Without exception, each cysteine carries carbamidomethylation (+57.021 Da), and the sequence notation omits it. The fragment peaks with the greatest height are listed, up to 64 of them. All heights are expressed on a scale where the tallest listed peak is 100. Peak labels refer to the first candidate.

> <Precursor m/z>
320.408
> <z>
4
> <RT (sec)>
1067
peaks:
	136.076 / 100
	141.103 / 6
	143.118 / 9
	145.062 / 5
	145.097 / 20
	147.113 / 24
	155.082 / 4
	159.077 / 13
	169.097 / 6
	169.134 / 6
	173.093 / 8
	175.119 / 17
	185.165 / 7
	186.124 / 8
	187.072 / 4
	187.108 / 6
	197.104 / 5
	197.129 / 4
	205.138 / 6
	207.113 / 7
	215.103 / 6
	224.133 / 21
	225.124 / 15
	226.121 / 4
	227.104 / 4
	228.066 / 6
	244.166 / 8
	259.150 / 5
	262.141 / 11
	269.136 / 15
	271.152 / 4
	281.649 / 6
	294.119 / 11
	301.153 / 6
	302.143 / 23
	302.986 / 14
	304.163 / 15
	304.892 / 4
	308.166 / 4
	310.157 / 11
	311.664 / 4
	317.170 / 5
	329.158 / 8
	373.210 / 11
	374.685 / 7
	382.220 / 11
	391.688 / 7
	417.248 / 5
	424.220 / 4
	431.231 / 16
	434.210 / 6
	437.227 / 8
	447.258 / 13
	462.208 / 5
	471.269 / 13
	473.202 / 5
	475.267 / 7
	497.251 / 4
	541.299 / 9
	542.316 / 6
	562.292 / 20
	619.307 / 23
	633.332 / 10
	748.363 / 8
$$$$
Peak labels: imm(Y) = 136.076 | PA-CO internal = 141.103 | a2 = 145.062 | y1 = 147.113 | PA internal = 169.097 | GK internal = 186.124 | y3-NH3++ = 187.108 | y4++ = 224.133 | y2 = 262.141 | y5++ = 281.649 | y6-H2O++ = 301.153 | y6++ = 310.157 | b3 = 329.158 | y3-NH3 = 373.210 | GRPA internal = 382.220 | y7++ = 391.688 | y4 = 447.258 | b5 = 497.251 | y6 = 619.307
Peptide candidates:
#1 DGRPAYGDGKDK, 0.99
PTMs: none | Molecular formula: C53H83N17O20 | Monoisotopic mass: 1277.6000 Da | Bonds covered: 7 of 11 | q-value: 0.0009 | Neutral mass: 1277.603 Da | Specificity: one end was not made by the enzyme

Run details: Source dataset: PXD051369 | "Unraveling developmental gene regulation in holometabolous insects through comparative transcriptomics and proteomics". The sample was obtained from Bombyx mori. Sample details: material: whole animal; time: pupa, day 3 post-pupation; stage: pupa. Proteolytic enzyme: trypsin. MS2 spectra: HCD, acquired on Orbitrap Exploris 480.